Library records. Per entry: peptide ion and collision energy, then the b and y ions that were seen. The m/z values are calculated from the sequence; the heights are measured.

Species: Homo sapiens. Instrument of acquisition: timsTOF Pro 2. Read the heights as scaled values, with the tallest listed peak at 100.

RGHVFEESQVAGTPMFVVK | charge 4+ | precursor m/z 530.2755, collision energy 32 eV
345.250 , 28 = y3
351.189 , 41 = b3
360.709 , 45 = y6++
363.688 , 44 = b6++
428.209 , 89 = b7++
450.257 , 38 = b4
471.725 , 91 = b8++
492.318 , 64 = y4
535.754 , 64 = b9++
585.289 , 47 = b10++
597.326 , 24 = b5
623.359 , 50 = y5
720.411 , 100 = y6
726.368 , 30 = b6
761.385 , 20 = y14++
821.459 , 21 = y7
855.411 , 49 = b7
878.480 , 30 = y8
942.443 , 14 = b8
949.518 , 37 = y9
1070.501 , 25 = b9

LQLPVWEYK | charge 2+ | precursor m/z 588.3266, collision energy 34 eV
242.150 , 14 = b2
310.176 , 30 = y2
355.234 , 20 = b3
439.219 , 16 = y3
452.287 , 15 = b4
551.355 , 13 = b5
625.298 , 40 = y4
724.366 , 6 = y5
737.434 , 7 = b6
821.419 , 100 = y6
934.503 , 45 = y7
1029.540 , 6 = b8
1062.562 , 14 = y8

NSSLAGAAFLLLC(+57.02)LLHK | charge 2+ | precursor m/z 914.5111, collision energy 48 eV
202.082 , 85 = b2
397.256 , 57 = y3
402.198 , 100 = b4
473.235 , 79 = b5
510.340 , 95 = y4
601.294 , 74 = b7
670.370 , 38 = y5
672.331 , 66 = b8
783.455 , 42 = y6
896.539 , 85 = y7
932.484 , 69 = b10
1009.623 , 47 = y8
1045.568 , 22 = b11
1156.691 , 40 = y9
1227.728 , 35 = y10
1298.765 , 44 = y11

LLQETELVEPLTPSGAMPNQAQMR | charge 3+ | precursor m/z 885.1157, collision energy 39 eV
306.159 , 11 = y2
355.234 , 13 = b3
422.708 , 38 = y7++
434.218 , 24 = y3
484.277 , 15 = b4
488.229 , 21 = y8++
505.255 , 12 = y4
523.747 , 17 = y9++
552.258 , 8 = y10++
585.324 , 19 = b5
595.774 , 11 = y11++
633.314 , 20 = y5
644.300 , 100 = y12++
694.824 , 24 = y13++
714.367 , 12 = b6
747.357 , 15 = y6
799.893 , 30 = y15++
827.451 , 26 = b7
844.409 , 81 = y7
864.414 , 20 = y16++
913.948 , 14 = y17++
926.519 , 44 = b8
970.490 , 10 = y18++
975.450 , 17 = y8
1035.011 , 11 = y19++
1046.487 , 9 = y9
1055.562 , 34 = b9
1085.535 , 10 = y20++
1103.508 , 14 = y10
1152.615 , 13 = b10
1190.541 , 11 = y11
1214.086 , 15 = y22++
1265.699 , 8 = b11
1270.628 , 2 = y23++
1287.593 , 15 = y12
1366.746 , 14 = b12
1388.641 , 9 = y13
1598.778 , 2 = y15

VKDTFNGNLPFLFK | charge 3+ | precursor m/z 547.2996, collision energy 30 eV
294.181 , 26 = y2
326.197 , 21 = y5++
343.198 , 32 = b3
381.693 , 24 = b7++
382.739 , 33 = y6++
407.265 , 13 = y3
438.714 , 28 = b8++
444.245 , 44 = b4
495.256 , 3 = b9++
554.334 , 26 = y4
591.314 , 12 = b5
617.317 , 27 = b11++
651.386 , 100 = y5
705.357 , 8 = b6
762.378 , 36 = b7
764.471 , 68 = y6
770.912 , 32 = y13++
876.421 , 19 = b8
878.513 , 26 = y7
935.535 , 23 = y8
989.505 , 28 = b9
1196.646 , 13 = y10
1233.626 , 11 = b11

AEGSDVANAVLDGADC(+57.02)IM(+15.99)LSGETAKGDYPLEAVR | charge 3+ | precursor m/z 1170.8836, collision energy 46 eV
345.224 , 67 = y3
460.167 , 72 = b5
559.236 , 72 = b6
574.309 , 75 = y10++
630.273 , 76 = b7
684.404 , 55 = y6
744.316 , 72 = b8
796.899 , 46 = y15++
815.353 , 72 = b9
914.421 , 64 = b10
983.501 , 100 = y18++
1019.516 , 29 = y9
1027.505 , 66 = b11
1142.532 , 36 = b12
1185.059 , 44 = y22++
1242.573 , 70 = y23++
1275.078 , 60 = b26++
1299.115 , 53 = y24++
1332.592 , 49 = b27++
1348.649 , 95 = y25++
1384.167 , 46 = y26++
1441.189 , 57 = y27++
1476.708 , 46 = y28++

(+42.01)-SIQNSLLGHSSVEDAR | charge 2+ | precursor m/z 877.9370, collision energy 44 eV
371.193 , 58 = b3
572.267 , 72 = b5
589.294 , 83 = y5
676.326 , 85 = y6
763.358 , 83 = y7
1079.548 , 100 = b10
1166.580 , 96 = b11
1394.691 , 53 = b13

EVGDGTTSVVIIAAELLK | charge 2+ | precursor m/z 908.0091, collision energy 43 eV
373.281 , 100 = y3
401.167 , 55 = b4
458.188 , 59 = b5
502.324 , 37 = y4
559.236 , 74 = b6
573.361 , 17 = y5
644.398 , 54 = y6
660.284 , 78 = b7
747.316 , 49 = b8
757.482 , 64 = y7
846.384 , 64 = b9
870.566 , 47 = y8
945.452 , 49 = b10
969.634 , 85 = y9
1058.536 , 37 = b11
1068.703 , 94 = y10
1155.735 , 63 = y11
1171.620 , 34 = b12
1256.782 , 17 = y12
1313.695 , 29 = b14
1414.852 , 49 = y14

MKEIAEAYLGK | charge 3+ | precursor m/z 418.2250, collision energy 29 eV
204.134 , 14 = y2
260.143 , 8 = b2
317.218 , 68 = y3
387.197 , 13 = b7++
389.185 , 38 = b3
480.282 , 27 = y4
502.269 , 30 = b4
525.270 , 10 = b9++
551.319 , 100 = y5
561.314 , 14 = y10++
573.307 , 33 = b5
680.361 , 45 = y6
702.349 , 19 = b6
751.398 , 22 = y7
773.386 , 7 = b7
864.483 , 5 = y8
936.450 , 8 = b8
993.525 , 10 = y9

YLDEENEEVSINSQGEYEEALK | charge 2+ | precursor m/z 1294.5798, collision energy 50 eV
752.383 , 13 = y6
764.310 , 100 = b6
893.352 , 79 = b7
1435.622 , 82 = b12
1467.696 , 49 = y13

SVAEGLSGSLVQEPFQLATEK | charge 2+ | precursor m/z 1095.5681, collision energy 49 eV
377.203 , 46 = y3
444.209 , 73 = b5
557.293 , 57 = b6
561.324 , 100 = y5
644.325 , 59 = b7
689.383 , 65 = y6
701.346 , 25 = b8
788.378 , 58 = b9
901.463 , 18 = b10
933.504 , 37 = y8
1000.531 , 91 = b11
1062.547 , 32 = y9
1128.589 , 80 = b12
1190.605 , 35 = y10
1257.632 , 28 = b13
1289.674 , 23 = y11
1402.758 , 29 = y12